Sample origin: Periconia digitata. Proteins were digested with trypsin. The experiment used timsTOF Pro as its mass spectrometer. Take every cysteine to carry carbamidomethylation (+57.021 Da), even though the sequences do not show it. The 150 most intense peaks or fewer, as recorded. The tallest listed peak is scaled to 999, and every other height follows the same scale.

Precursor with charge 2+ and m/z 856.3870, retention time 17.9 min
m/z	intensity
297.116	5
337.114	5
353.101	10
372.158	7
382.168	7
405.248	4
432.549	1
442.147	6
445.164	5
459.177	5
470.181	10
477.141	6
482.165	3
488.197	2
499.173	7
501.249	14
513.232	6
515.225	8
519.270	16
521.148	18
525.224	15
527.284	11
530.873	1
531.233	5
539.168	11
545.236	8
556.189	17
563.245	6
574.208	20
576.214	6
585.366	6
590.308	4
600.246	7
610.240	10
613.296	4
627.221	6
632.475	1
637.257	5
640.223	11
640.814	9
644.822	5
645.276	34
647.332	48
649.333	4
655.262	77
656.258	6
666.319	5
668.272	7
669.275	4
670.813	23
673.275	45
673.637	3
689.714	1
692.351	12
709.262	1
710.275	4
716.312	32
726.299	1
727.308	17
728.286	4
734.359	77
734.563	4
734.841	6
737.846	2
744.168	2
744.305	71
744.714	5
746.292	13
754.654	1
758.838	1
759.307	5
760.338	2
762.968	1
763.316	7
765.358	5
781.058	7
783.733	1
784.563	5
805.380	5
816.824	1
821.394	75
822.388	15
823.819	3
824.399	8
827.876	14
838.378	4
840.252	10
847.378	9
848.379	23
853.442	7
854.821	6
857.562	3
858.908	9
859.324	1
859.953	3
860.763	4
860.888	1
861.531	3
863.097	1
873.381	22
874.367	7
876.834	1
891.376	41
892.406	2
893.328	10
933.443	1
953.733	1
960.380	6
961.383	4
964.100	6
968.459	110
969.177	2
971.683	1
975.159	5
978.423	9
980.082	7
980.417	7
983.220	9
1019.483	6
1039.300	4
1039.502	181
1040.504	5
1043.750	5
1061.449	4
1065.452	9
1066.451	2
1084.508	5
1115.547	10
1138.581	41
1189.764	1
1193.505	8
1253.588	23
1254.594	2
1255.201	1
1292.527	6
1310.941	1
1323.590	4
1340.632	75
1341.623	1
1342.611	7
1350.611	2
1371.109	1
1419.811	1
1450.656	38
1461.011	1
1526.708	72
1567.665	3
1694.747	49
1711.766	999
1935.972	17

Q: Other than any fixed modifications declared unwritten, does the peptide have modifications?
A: None to report.

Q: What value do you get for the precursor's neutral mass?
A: The neutral mass is 1710.759 Da, from (m/z − 1.00728) × 2.

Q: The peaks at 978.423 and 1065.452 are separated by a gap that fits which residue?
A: The residue mass of serine (S) is 87.032, which matches the gap of 87.029.

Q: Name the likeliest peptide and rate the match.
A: GEGQSDVAFSSGADASVK (99%)

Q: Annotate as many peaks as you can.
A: 1711.766: precursor | 1039.502: y11 | 968.459: y10 | 655.262: b7-H2O | 734.359: y8 | 821.394: y9 | 1340.632: y14 | 744.305: b8 | 647.332: y7 | 673.275: b7 | 1138.581: y12 | 891.376: b9 | 1450.656: y15-H2O | 645.276: a7 | 716.312: a8 | 1253.588: y13 | 670.813: y14 2+ | 873.381: b9-H2O | 574.208: b6 | 556.189: b6-H2O | 519.270: y5 | 827.876: y17 2+ | 847.378: precursor-H2O 2+ | 1065.452: b11 | 978.423: b10 | 1193.505: b13 | 874.367: b9-NH3 | 734.841: y15 2+ | 442.147: b5-NH3 | 960.380: b10-H2O | 1040.504: y11 isotope | 459.177: b5 | 1323.590: y14-NH3 | 961.383: b10-H2O isotope | 590.308: y6 | 1254.594: y13 isotope | 1066.451: b11 isotope | 726.299: b8-H2O